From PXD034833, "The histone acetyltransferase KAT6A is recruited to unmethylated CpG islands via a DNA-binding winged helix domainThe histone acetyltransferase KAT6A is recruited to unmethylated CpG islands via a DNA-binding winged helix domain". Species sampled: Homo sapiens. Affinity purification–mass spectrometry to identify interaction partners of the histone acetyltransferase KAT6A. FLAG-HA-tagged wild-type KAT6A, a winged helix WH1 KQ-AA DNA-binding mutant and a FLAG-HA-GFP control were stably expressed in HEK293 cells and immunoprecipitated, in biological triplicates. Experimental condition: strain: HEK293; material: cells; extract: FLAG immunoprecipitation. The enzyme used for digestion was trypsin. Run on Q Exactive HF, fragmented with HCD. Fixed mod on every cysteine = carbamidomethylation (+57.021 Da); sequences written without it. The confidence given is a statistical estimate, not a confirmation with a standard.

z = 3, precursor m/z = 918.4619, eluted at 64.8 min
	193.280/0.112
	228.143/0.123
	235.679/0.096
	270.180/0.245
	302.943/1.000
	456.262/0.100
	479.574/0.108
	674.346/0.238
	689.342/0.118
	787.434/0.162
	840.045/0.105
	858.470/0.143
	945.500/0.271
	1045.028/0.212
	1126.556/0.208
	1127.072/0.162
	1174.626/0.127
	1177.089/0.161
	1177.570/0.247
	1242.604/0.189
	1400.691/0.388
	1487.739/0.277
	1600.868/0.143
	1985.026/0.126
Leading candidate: LGVMTYSDTGKLSPETQSAIEQEIR
Probability: 90%
Modified residues: none
Precursor mass error: +1.8 ppm
Matched intensity: 52%
Bonds covered: 11 of 24
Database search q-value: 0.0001
Source protein: ATP-dependent zinc metalloprotease YME1L1 (YME1L1, Q96TA2)
Stretches of unproven order: L1-V3, S7-L12, P14-E15, T16-Q17, E21-R25
Marked peaks: b3 at 270.180; y5 at 674.346; y6 at 787.434; y7 at 858.470; y8 at 945.500; y19^2 at 1045.028; y20^2 at 1126.556; y10 at 1174.626; y21^2 at 1177.089; y22^2 at 1242.604; y12 at 1400.691; y13 at 1487.739